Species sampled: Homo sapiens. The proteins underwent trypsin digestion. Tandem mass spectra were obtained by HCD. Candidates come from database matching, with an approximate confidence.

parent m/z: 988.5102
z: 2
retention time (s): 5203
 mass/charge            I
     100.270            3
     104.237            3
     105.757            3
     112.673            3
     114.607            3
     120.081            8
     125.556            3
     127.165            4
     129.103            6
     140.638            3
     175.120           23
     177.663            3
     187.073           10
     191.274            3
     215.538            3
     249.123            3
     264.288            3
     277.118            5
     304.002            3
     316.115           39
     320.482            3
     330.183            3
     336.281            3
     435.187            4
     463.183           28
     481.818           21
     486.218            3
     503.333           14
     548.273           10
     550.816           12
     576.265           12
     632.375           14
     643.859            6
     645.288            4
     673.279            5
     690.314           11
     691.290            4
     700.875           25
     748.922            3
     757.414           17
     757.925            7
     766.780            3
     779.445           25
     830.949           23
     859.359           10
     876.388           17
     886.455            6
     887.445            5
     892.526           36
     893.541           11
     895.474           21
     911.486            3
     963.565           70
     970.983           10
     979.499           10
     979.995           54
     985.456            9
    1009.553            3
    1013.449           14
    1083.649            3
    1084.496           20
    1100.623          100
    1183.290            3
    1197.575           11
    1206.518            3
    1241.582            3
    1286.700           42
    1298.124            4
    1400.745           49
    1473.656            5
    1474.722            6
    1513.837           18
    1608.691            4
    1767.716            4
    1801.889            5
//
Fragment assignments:
175.120: y1
503.333: y4
632.375: y5
779.445: y6
892.526: y7
963.565: y8
1100.623: y9
550.816: y9++
1286.700: y10
643.859: y10++
1400.745: y11
700.875: y11++
1513.837: y12
757.414: y12++
830.949: y13++
895.474: y14++
187.073: b2
316.115: b3
463.183: b4
576.265: b5
690.314: b6
876.388: b7
1013.449: b8
1084.496: b9
1197.575: b10
1473.656: b12
1801.889: b15
886.455: y14-H2O++
673.279: b6-NH3
859.359: b7-NH3
435.187: a4
548.273: a5
985.456: a8
979.499: p-H2O++
979.995: p-NH3++
249.123: int. EF-CO
277.118: int. EF
120.081: imm F
Likeliest peptide: ADEFLNWHALFESIKR
Posterior probability: 99%
Mods: none
Elemental formula: C92H134N24O25
Calculated monoisotopic mass: 1974.9952 Da
Precursor mass error: +5.4 ppm
Matched intensity: 83%
Cleavages seen: 12 of 15
Protein: Keratinocyte differentiation-associated protein (KRTDAP, P60985)
Location: 60-75
Species: Homo sapiens
Neutral mass: 1975.006 Da